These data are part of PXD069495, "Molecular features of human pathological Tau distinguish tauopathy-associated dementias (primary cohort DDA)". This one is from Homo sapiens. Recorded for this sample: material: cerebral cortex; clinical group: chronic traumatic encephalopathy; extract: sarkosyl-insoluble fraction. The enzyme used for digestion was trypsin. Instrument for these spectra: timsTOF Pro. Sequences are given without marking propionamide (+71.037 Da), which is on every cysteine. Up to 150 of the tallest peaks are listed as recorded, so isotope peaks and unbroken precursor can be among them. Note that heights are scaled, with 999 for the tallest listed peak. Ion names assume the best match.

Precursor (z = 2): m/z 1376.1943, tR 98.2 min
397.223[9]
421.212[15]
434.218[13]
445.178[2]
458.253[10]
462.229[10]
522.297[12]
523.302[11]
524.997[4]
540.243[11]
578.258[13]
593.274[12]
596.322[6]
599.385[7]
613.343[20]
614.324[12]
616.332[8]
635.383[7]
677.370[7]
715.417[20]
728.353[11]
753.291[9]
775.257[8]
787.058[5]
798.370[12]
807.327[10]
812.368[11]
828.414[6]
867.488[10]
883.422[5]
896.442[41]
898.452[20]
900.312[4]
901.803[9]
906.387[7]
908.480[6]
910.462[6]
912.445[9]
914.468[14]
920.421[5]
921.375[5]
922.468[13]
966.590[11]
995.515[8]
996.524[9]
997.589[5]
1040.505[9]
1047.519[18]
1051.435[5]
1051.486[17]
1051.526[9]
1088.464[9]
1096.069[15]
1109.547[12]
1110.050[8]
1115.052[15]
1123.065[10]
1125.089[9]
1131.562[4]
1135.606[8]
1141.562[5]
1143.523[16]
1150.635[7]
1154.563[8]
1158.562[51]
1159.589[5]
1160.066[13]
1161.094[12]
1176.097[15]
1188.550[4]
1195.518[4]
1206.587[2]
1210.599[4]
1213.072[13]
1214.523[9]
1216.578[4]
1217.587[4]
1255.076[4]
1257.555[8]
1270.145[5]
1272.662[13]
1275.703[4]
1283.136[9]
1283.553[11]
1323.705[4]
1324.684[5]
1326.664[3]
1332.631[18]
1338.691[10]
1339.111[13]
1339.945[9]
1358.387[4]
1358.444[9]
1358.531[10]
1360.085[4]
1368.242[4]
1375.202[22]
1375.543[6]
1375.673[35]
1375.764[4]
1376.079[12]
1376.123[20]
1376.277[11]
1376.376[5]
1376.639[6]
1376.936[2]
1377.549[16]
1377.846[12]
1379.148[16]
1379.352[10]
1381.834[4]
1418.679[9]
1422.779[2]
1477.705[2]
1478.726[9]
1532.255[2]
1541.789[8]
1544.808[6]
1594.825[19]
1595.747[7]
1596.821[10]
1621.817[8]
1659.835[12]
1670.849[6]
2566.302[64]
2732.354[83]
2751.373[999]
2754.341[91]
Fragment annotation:
* 522.30 = y4
* 635.38 = y5 +I
* 908.48 = y8 +SDA
* 995.52 = y9 +S
* 1210.60 = y11 +QS
* 1323.71 = y12 +L
* 1422.78 = y13 +V
* 1283.14 = y24 2+
* 1326.66 = y25 2+ +S
* 728.35 = b7
* 1158.56 = b11
* 1541.79 = b15
* 910.46 = y17-H2O 2+
* 1161.09 = y22-H2O 2+
* 896.44 = b9-H2O
* 2751.37 = precursor
* 996.52 = y9 isotope
Possible peptides: {"VSPETVDSVIMGNVLQSSSDAIYLAR": "60%"}